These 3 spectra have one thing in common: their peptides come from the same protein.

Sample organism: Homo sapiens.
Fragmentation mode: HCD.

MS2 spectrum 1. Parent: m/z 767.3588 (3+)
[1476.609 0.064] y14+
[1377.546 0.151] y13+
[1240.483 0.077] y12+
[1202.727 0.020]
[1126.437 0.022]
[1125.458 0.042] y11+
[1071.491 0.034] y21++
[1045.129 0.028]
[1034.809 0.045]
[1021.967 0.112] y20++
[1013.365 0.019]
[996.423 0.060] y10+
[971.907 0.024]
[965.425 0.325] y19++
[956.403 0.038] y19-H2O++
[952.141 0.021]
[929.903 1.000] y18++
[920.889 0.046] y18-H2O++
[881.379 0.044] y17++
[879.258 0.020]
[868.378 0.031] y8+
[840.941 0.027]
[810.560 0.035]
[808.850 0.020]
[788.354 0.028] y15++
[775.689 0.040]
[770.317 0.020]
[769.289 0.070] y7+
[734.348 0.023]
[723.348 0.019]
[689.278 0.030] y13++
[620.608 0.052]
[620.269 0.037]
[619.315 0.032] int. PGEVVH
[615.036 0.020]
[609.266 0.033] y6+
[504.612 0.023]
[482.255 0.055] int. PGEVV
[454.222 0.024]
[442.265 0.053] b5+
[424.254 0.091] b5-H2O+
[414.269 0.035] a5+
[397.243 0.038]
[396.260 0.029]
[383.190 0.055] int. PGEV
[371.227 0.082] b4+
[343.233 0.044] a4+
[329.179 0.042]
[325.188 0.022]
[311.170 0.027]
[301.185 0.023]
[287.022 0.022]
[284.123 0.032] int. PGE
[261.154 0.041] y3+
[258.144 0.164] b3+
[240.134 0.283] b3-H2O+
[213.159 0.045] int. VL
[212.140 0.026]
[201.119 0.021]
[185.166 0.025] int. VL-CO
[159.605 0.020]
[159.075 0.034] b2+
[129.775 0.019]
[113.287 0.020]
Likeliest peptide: GTVLAPGEVVHDEGAVC(cam)SC(cam)TGGK
ID confidence: very strong, 99%

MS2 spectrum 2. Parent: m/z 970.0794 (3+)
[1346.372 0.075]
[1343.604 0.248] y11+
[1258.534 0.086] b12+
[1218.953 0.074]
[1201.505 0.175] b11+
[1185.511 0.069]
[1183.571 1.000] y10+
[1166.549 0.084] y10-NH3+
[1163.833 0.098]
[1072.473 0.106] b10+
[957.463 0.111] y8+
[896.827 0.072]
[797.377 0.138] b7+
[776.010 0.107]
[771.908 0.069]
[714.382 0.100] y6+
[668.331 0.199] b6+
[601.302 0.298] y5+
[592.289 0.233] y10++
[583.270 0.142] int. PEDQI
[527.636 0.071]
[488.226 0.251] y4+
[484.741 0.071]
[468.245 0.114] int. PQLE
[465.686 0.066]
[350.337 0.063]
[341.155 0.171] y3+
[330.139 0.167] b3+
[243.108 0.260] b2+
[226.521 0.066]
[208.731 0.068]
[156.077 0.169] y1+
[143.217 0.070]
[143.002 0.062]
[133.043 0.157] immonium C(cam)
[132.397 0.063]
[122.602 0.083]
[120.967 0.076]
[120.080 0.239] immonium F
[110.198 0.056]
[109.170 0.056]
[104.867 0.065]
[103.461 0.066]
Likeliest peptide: NQSPQLEGM(ox)AEGC(cam)FC(cam)PEDQILFNAH
ID confidence: very strong, 99%

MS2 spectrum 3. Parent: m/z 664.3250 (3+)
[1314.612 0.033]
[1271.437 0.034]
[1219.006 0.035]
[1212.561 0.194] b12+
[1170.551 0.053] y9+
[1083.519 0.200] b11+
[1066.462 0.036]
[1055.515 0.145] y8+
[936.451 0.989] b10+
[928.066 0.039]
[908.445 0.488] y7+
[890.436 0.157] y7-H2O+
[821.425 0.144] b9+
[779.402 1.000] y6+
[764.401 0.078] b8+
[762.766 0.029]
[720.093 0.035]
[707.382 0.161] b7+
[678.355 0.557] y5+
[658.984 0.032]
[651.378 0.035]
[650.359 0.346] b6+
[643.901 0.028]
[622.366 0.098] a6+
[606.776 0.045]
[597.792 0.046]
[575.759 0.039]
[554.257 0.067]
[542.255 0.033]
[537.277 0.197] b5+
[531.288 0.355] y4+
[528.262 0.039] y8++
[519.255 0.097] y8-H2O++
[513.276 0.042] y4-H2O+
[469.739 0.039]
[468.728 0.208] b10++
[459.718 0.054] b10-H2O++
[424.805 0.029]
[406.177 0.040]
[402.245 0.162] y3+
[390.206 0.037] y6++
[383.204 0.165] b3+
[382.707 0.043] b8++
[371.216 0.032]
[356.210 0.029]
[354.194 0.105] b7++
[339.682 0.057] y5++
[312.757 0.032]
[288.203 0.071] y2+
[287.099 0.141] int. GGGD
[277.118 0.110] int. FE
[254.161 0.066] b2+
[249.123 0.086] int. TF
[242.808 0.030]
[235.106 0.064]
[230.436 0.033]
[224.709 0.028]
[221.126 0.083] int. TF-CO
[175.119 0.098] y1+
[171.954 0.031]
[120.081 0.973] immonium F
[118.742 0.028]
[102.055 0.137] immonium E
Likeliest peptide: RPEPGLGGGDFETFENLR
ID confidence: very strong, 99%

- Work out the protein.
  Mucin-5B (MUC5B, Q9HC84).